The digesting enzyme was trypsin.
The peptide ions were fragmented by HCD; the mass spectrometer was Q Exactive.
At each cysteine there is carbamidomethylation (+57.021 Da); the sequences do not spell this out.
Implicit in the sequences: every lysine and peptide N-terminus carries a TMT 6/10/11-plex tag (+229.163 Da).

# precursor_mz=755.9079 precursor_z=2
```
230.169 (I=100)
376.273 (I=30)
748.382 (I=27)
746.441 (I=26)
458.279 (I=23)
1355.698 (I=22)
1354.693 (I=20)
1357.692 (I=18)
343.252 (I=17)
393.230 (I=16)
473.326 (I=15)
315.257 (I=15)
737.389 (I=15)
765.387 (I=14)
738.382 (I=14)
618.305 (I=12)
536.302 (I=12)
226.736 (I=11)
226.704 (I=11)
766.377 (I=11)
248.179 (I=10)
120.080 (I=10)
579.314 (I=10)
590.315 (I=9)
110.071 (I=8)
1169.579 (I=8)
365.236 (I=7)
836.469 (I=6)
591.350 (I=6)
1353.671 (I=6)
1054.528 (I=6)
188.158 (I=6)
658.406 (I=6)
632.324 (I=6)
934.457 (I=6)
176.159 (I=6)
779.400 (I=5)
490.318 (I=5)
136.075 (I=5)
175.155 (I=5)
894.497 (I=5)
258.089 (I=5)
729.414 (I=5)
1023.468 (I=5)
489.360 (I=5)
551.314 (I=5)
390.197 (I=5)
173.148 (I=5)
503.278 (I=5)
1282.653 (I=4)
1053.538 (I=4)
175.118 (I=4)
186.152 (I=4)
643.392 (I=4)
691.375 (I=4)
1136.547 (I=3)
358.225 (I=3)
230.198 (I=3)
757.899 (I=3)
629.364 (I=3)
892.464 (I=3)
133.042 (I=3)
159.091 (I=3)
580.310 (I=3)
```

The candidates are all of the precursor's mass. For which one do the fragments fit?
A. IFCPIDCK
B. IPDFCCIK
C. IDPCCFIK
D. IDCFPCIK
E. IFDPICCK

Pick D, IDCFPCIK. Matched b and y ions: 4 for A, 3 for B, 5 for C, 8 for D and 4 for E.

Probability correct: 99%
Peak assignments:
120.080	Imm-F
133.042	Imm-C(cam)
230.169	tag ion
315.257	a1
343.252	b1
376.273	y1
458.279	b2
489.360	y2
590.315	a3
618.305	b3
729.414	y4-NH3
737.389	a4
738.382	a4 iso1
746.441	y4
765.387	b4
766.377	b4 iso1
1053.538	y6